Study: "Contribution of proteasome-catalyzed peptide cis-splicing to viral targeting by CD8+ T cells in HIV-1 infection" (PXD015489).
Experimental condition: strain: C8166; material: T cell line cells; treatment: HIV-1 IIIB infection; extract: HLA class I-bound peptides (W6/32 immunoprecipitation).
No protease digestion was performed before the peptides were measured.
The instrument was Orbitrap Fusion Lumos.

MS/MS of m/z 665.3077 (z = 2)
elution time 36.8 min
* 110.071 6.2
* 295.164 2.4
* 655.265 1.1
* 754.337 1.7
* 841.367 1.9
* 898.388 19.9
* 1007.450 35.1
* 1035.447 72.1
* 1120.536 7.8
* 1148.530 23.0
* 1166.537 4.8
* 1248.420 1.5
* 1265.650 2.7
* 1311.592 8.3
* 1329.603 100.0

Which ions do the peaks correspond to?
m/z 295.164: y2+
m/z 655.265: b5+
m/z 754.337: b6+
m/z 841.367: b7+
m/z 898.388: b8+
m/z 1035.447: b9+
m/z 1148.530: b10+
m/z 1007.450: a9+
m/z 1120.536: a10+
m/z 1329.603: precursor+
m/z 110.071: immonium H

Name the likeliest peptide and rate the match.
(pyro)-QEREEVSGHLY
P(correct): 0.99